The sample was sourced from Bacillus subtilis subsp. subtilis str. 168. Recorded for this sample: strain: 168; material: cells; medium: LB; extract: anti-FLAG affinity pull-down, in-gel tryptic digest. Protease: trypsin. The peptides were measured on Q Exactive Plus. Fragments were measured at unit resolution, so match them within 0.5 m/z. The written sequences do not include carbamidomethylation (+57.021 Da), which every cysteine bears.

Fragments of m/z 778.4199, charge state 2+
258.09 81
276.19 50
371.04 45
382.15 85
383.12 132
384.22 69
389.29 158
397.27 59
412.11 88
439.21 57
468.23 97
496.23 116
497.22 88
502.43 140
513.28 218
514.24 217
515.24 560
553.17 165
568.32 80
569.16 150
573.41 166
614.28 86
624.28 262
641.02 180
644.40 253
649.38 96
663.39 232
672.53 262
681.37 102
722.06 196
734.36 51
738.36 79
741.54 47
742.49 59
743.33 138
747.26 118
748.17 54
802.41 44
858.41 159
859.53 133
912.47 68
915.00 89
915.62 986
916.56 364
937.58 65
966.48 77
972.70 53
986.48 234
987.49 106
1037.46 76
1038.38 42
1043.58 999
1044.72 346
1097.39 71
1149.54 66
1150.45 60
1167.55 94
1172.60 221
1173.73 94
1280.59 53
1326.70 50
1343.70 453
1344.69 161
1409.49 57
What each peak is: 276.19 is y2, 389.29 is y3, 502.43 is y4, 573.41 is y5, 644.40 is y6, 858.41 is y8, 915.62 is y9, 986.48 is y10, 1043.58 is y11, 1172.60 is y12, 1343.70 is y14, 672.53 is y14++, 722.06 is y15++, 384.22 is b4, 513.28 is b5, 912.47 is b10, 1167.55 is b13, 1280.59 is b14, 258.09 is y2-H2O, 741.54 is y7-H2O, 742.49 is y7-NH3, 1326.70 is y14-NH3, 663.39 is y14-H2O++, 496.23 is b5-NH3, 553.17 is b6-NH3, 624.28 is b7-NH3, 681.37 is b8-NH3, 966.48 is b11-NH3, 1037.46 is b12-NH3, 1149.54 is b13-H2O, 916.56 is y9 M+1, 987.49 is y10 M+1, 1038.38 is b12-NH3 M+1, 1044.72 is y11 M+1, 1150.45 is b13-H2O M+1, 1173.73 is y12 M+1, 1344.69 is y14 M+1
Plausible peptides:
- IVGNEGAGVDAALLEK | secure, 99%
PTMs: none
Molecular formula: C67H114N18O24
Calculated monoisotopic mass: 1554.8253 Da
Bond coverage: 12 of 15
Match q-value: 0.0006
Peptide ends: one end was not made by the enzyme
Order not fixed by the main ion series: G3-N4, V9-D10, E15-K16